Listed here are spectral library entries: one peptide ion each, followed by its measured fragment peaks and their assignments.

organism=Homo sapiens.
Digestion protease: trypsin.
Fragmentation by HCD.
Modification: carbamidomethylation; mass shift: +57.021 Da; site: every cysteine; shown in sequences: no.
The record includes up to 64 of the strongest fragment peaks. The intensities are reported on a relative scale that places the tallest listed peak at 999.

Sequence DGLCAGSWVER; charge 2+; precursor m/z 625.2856
87.100 84
88.040 44 a1
101.071 42
102.055 50 imm E
110.072 135
120.081 141
129.102 177
130.086 59
131.118 55
133.043 433 imm C(cam)
136.076 91
141.066 45
143.118 44
147.112 92
159.091 72 imm W
173.055 130 b2
173.128 85
175.119 252 y1
187.108 56
201.123 52
204.080 144 int(CA-CO)
204.133 92
213.087 44
215.139 66
225.098 55
232.075 109 int(CA)
240.134 81
242.149 55
243.133 106
258.144 148 a3
268.129 45 b3-H2O
274.121 72 int(LC)
286.139 316 b3
303.166 79
304.162 133 y2
313.111 67
315.166 44
324.165 58
331.144 73 int(GLC)
333.177 49
355.161 55
403.229 102 y3
446.170 47 b4
446.260 62
473.713 73 y8-H2O++
474.206 49 y8-NH3++
482.719 120 y8++
559.339 70
589.308 145 y4
676.341 150 y5
688.385 114
713.279 44
714.846 45
715.357 68 y6-H2O
727.788 45
733.361 999 y6
753.450 43
777.321 78
782.384 60
804.398 843 y7
809.395 45
888.494 53
947.393 42 y8-NH3
964.429 680 y8
Confidence: confident

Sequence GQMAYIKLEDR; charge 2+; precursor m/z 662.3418
116.072 42
124.040 38
129.066 123
129.103 220
136.076 188 imm Y
141.066 79
152.035 151
158.093 68 a2
169.061 416 b2-NH3
175.091 48 int(MA-CO)
175.120 710 y1
186.088 999 b2
203.085 101 int(MA)
207.113 57 int(AY-CO)
212.104 67
224.102 80
235.109 73 int(AY)
242.187 50 int(IK)
249.162 74
257.125 54
272.107 40
273.121 60 y2-NH3
290.147 499 y2
295.141 63
300.102 54 b3-NH3
304.130 46
317.129 348 b3
343.145 107
360.171 49 a4
366.149 195 int(MAY)
371.140 94 b4-NH3
375.166 35
387.230 41 y6++
388.167 131 b4
419.189 165 y3
435.170 38
451.240 38
456.228 39
468.763 107 y7++
475.229 42
486.258 40 int(KLED)
504.281 127 y8++
506.207 80
523.238 44 a5
532.274 459 y4
534.207 63 b5-NH3
534.306 301
551.230 87 b5
569.802 141 y9++
619.293 40
625.321 61 y10-NH3++
654.323 38
660.370 856 y5
664.316 41 b6
756.434 41 y6-NH3
773.454 632 y6
893.409 54
919.489 42 y7-NH3
936.518 824 y7
964.490 39
990.542 37
1007.555 670 y8
1034.539 41 b9
1138.598 424 y9
Confidence: confident

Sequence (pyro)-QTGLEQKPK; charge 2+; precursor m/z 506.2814
120.082 40
129.067 81
129.103 523 y1-H2O
130.087 108 y1-NH3
136.077 82
140.072 51
143.119 244 int(GL-CO)
147.077 144
147.114 200 y1
171.114 124 int(GL)
185.093 52 a2
195.078 121 b2-H2O
213.089 41 b2
226.120 92
226.156 204 y2-H2O
239.152 143
240.100 48 int(EQ-H2O)
240.137 178
243.137 84 int(LE)
244.167 894 y2
257.163 45 int(QK)
258.110 123 int(EQ)
284.010 98
300.158 94 int(GLE)
306.182 118 y5-H2O++
337.188 42
351.169 42
355.200 769 a4
371.729 117 y6++
372.266 331 y3
383.195 355 b4
400.241 295 y7++
464.960 50
482.312 139 y4-H2O
483.302 227
488.270 81
497.275 132 parent-H2O++
497.774 260
500.324 510 y4
512.236 191 b5
548.285 84
548.484 152
562.491 39
567.899 43
571.094 48
571.296 144
577.093 177
594.331 88
611.358 397 y5-H2O
612.347 143
615.782 50
629.367 999 y5
671.774 106
674.093 42
674.349 39
677.348 108
687.842 44
688.088 45
692.106 49
709.600 114
715.286 43
742.454 48 y6
799.469 147 y7
872.748 41
Confidence: confident

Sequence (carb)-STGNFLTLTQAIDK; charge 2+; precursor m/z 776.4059
147.112 117 y1
169.097 109
175.119 154
185.129 79 int(AI)
200.139 79
207.113 87
214.082 132 b2-H2O
215.139 71 int(LT)
217.133 123
228.134 84
230.113 67 int(TQ)
244.165 69
262.140 206 y2
269.125 109
271.103 98 b3-H2O
273.120 146 int(TGN)
282.181 114
288.203 81
336.118 70
360.152 112
375.223 101 y3
403.156 144 b4
420.187 89 int(TGNF)
429.176 118
446.261 182 y4
447.187 97
488.246 107
507.220 119
515.283 104
533.202 83 b5-NH3
550.224 352 b5
553.785 278
557.294 110 y5-NH3
562.781 80
564.281 103
574.321 128 y5
597.303 87
616.318 101
628.363 76
675.366 489 y6
680.451 127
725.391 176
741.442 85
788.454 323 y7
798.447 204
815.404 98
862.443 322
871.486 68 y8-H2O
889.499 999 y8
945.516 104
970.481 67
984.565 82 y9-H2O
1002.584 676 y9
1009.512 124
1042.566 271
1051.632 237
1068.561 87
1106.566 293
1131.646 67 y10-H2O
1149.645 283 y10
1173.631 89
1176.604 85
1263.691 103 y11
1320.720 86 y12
Confidence: confident

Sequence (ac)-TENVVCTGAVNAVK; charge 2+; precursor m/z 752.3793
110.072 142
129.103 49 y1-H2O
147.113 142 y1
186.124 99
197.128 46
207.089 75
214.119 51
226.082 185
235.082 133
244.093 422
246.182 94 y2
252.109 999
255.098 356 b2-H2O
273.108 114 b2
306.155 109
311.172 45
359.155 50 a3
369.140 124 b3-H2O
379.199 55
387.151 965 b3
397.208 54
401.219 113
408.197 130
431.262 146 y4
441.196 171
448.232 165
458.226 245 a4
472.291 153
486.220 903 b4
487.217 209
500.286 130
518.190 50
530.331 92 y5
555.267 52
585.287 143 b5
614.333 87
635.303 102
637.343 142
652.318 318
658.390 199 y7
699.414 51
706.366 101
721.849 56
722.345 90
723.396 362
725.415 46
733.384 92
734.368 246
742.853 101
743.352 133
759.440 215 y8
851.466 52
883.445 134
900.459 419
902.453 110
918.469 175
920.460 90
982.521 52
999.534 53
1000.535 238
1017.546 636
1116.623 46
1117.618 53
1155.570 49
Confidence: confident